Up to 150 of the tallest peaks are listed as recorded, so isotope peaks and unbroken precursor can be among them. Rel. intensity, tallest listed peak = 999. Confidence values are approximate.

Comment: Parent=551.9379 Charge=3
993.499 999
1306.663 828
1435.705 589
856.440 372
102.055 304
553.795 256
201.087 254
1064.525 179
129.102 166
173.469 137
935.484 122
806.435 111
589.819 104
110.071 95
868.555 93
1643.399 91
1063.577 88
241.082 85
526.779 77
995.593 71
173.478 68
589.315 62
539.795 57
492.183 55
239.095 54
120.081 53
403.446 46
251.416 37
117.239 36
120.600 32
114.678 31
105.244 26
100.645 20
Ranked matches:
  NEKEEIIHIAEEEA [0.90]
Chemical formula: C70H112N18O28; Mass error: +1.5 ppm; Explained intensity: 67%; From protein: Next to BRCA1 gene 1 protein (NBR1, Q14596); Location: 687-700; Protein's organism: Homo sapiens; Stretches of unproven order: N1-I7, E13-A14
Interpreted peaks:
m/z 102.055: immonium E
m/z 110.071: immonium H
m/z 201.087: y2-H2O
m/z 553.795: b9^2+
m/z 589.315: b10^2+
m/z 856.440: b7
m/z 993.499: b8
m/z 1306.663: b11
m/z 1435.705: b12

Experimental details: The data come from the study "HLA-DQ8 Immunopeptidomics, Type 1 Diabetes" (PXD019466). Organism(s): Homo sapiens. Sample details: material: B lymphoblastoid cells (EBV-transformed), HLA-DQ8 immunopurified peptides; extract: anti-HLA-DQ immunoaffinity, acid elution. Peptides analyzed as is, no protease digest. Measured on Orbitrap Fusion.